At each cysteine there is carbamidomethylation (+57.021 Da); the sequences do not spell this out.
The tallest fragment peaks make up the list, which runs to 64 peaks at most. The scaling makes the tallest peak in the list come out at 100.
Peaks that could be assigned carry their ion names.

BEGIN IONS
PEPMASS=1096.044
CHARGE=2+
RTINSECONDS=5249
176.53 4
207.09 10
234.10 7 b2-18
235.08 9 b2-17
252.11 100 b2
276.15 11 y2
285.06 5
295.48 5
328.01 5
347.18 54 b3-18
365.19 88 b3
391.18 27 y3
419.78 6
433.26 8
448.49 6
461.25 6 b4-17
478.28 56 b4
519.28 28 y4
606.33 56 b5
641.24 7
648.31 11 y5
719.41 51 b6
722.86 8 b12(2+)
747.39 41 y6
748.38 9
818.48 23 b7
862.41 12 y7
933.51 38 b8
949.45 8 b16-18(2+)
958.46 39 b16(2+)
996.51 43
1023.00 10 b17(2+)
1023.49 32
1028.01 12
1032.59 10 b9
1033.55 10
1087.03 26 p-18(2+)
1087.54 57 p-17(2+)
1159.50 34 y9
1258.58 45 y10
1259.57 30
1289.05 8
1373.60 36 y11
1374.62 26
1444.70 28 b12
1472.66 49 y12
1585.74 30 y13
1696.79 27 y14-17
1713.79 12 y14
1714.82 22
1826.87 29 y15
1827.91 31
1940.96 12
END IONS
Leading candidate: HNILQIVDVCHDVEKDEK [0.99]
Modifications: only the fixed ones | Molecular formula: C93H151N27O32S | Calculated monoisotopic mass: 2190.0739 Da | Matched intensity: 78% | Bonds covered: 15 of 17 | Protein: Probable ATP-dependent RNA helicase DDX5 (DDX5, P17844) | Position in protein: 311-328 | Protein's organism: Homo sapiens | Measured neutral mass: 2190.073 Da | Order not shown by the fragments: H1-N2, C10-H11

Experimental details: Biological source: Homo sapiens. Sample details: strain: K562; treatment: none (nuclear proteome); extract: nuclear extract, FASP digest; method: label-free, SAX fractionation; fraction: SAX pH 5. How were the ions fragmented? By HCD.